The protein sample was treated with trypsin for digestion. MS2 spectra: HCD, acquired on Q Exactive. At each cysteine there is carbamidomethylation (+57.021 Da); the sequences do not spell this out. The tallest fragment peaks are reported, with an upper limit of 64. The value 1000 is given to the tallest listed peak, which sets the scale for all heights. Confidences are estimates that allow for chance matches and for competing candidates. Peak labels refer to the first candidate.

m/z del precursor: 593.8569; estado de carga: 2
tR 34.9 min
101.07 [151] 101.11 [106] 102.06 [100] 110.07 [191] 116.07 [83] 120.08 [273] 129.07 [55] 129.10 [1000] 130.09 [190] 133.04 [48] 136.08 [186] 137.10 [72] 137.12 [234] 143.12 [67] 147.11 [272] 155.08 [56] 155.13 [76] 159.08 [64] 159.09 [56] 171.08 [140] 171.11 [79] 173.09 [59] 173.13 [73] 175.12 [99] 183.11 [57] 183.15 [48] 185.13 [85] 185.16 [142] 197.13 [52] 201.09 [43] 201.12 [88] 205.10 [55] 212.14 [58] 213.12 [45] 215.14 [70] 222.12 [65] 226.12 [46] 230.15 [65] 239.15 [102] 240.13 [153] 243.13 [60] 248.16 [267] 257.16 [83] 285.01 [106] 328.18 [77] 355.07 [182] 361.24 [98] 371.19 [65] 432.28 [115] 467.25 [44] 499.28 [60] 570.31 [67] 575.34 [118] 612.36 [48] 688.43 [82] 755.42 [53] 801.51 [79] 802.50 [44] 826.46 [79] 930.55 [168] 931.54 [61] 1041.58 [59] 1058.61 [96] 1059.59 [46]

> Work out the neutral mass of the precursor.
In daltons, 1185.699, from (m/z − 1.00728) × 2.

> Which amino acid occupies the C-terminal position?
The residue is lysine (K).

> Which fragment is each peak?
[(101.07, "imm. Q"), (101.11, "a1"), (102.06, "imm. E"), (129.10, "y1-18"), (130.09, "y1-17"), (147.11, "y1"), (230.15, "y2-18"), (239.15, "b2-18"), (240.13, "b2-17"), (248.16, "y2"), (257.16, "b2"), (328.18, "int(LE(me)A)"), (361.24, "y3"), (371.19, "int(QEL)"), (432.28, "y4"), (499.28, "b4"), (575.34, "y5"), (612.36, "b5"), (688.43, "y6"), (755.42, "b6"), (801.51, "y7"), (826.46, "b7"), (930.55, "y8"), (1041.58, "y9-17"), (1058.61, "y9")]

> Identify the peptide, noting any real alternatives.
- KQELLE(me)ALTK - 0.90

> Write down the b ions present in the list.
b2, b4, b5, b6 and b7.

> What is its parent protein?
X-ray repair cross-complementing protein 6 (XRCC6, P12956), residues 596 to 605.